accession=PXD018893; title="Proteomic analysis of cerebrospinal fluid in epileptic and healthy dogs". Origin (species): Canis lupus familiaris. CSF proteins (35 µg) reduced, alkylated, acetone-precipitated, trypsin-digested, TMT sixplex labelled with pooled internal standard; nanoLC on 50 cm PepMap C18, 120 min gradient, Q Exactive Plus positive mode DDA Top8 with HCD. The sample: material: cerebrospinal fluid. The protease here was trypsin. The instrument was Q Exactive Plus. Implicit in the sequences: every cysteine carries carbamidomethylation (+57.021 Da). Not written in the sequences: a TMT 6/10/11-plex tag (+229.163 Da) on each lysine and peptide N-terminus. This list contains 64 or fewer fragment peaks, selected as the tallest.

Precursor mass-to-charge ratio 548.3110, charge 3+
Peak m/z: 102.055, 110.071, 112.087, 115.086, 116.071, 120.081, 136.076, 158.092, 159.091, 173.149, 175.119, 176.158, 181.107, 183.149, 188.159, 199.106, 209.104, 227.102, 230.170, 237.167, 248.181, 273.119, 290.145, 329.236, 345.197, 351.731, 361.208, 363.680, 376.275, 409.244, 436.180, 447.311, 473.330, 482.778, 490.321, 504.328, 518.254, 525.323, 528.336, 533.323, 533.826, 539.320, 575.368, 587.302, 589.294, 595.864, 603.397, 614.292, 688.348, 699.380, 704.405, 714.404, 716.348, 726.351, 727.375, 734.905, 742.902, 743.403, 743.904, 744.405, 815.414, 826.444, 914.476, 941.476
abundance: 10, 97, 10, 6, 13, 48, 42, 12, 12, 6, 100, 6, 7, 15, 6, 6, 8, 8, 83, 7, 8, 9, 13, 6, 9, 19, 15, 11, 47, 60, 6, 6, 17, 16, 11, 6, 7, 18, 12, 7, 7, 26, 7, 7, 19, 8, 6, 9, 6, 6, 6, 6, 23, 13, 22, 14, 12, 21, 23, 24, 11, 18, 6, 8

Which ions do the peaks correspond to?
112.087: imm(R-NH3), 120.081: imm(F), 136.076: imm(Y), 158.092: y1-NH3, 175.119: y1, 230.170: intact tag, 273.119: y2-NH3, 290.145: y2, 351.731: b2^2, 409.244: b3^2, 436.180: y3-NH3, 482.778: b4^2, 539.320: b5^2, 595.864: b6^2, 734.905: b8^2, 826.444: y6, 941.476: y7

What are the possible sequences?
KDDFLIYDR [near certain]

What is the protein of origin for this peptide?
Selenoprotein P (SELENOP, A0A8C0MFL1), residues 133 to 141.

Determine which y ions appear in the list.
y1, y2, y6 and y7.

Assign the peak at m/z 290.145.
The signal at m/z 290.145 corresponds to y2, namely the last 2 residues (DR), charge 1+.